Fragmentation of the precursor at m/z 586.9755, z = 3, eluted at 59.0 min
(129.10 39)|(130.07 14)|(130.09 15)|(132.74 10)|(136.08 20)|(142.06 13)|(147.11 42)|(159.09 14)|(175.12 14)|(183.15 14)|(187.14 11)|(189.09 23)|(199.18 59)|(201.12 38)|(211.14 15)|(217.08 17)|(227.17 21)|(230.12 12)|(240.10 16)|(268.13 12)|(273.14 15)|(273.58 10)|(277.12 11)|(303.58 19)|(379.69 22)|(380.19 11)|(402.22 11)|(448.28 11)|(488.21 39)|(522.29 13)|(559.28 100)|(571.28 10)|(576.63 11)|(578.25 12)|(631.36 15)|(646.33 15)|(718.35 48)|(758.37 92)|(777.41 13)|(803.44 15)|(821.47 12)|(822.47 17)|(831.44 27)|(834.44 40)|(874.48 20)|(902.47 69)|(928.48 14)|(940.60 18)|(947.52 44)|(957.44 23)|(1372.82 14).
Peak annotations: y(1)-H2O = 129.10, y(1)-NH3 = 130.09, Y immonium = 136.08, y(1) = 147.11, y(6)^2 = 379.69, b(5) = 571.28, b(6) = 718.35, y(6) = 758.37, a(7) = 803.44, b(7) = 831.44, a(8) = 874.48, b(8) = 902.47, y(8) = 928.48
Call: ERGVEFLAVPSTYYK (high, 90%)
PTMs: none | Formula: C82H123N19O24 | Monoisotopic mass: 1757.8988 Da | Intensity explained: 36% | Cleavages seen: 6 of 14 | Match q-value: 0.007 | Precursor neutral mass: 1757.905 Da | Order taken from the database: E1-E5, P10-Y14

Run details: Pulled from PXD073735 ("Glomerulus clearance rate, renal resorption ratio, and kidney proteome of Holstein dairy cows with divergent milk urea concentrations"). This one is from Bos taurus. The peptides come from proteins digested with trypsin. For these measurements the instrument was Q Exactive HF.